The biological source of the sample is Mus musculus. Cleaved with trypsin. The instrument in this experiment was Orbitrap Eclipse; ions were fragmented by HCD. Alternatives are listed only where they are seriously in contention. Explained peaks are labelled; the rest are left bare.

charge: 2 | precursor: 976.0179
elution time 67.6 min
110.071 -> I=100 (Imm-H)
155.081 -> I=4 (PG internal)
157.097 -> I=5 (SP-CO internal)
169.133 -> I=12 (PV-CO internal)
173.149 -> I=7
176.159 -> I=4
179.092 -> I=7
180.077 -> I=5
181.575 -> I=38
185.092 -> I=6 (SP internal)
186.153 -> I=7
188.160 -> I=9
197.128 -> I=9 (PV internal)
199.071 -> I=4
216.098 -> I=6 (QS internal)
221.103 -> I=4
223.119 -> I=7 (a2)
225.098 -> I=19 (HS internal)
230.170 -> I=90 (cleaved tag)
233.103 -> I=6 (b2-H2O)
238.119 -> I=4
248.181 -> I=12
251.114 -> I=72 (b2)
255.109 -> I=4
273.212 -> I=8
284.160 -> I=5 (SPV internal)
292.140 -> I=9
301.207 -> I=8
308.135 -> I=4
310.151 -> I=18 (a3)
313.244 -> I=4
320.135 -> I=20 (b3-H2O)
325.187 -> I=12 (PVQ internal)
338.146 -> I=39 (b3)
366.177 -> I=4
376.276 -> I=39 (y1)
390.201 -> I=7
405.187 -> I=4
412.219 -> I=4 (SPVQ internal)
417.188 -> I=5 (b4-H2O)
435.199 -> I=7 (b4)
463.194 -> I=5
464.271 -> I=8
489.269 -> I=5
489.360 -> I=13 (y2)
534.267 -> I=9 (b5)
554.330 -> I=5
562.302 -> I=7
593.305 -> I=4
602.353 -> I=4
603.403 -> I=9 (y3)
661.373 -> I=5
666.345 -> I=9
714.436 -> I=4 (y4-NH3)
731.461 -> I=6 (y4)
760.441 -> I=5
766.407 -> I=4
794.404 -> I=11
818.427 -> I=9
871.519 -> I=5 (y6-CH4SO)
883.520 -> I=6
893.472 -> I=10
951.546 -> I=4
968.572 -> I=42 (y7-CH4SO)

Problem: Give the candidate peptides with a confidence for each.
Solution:
- (ac)-AHSPVQSGLPGM(ox)QNLK(tmt) [99%]